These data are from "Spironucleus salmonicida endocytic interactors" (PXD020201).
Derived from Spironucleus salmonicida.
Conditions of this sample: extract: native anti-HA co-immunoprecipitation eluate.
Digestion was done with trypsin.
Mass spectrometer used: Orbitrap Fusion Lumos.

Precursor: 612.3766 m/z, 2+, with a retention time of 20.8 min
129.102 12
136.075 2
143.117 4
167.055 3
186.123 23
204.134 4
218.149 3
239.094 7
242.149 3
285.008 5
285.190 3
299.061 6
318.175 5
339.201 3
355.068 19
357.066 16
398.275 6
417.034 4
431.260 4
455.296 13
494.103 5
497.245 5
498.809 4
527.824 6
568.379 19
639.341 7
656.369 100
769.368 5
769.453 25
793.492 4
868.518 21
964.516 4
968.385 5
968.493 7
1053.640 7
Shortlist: {"AVGKVIPQLNGK": 0.99}
Cleavages seen: 8 of 11 | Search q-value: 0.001 | Observed mass: 1222.739 Da | Residues the ladder does not order: A1-V2, P7-Q8, G11-K12
Fragment ions:
129.102,y1-H2O
143.117,a2
186.123,y2-H2O
204.134,y2
242.149,internal QL
285.190,internal VGK
318.175,y3
339.201,b4-NH3
398.275,internal GKVI
431.260,y4
455.296,b5
498.809,y9(2+)
568.379,b6
639.341,y6-NH3
656.369,y6
769.453,y7
793.492,b8
868.518,y8
1053.640,y10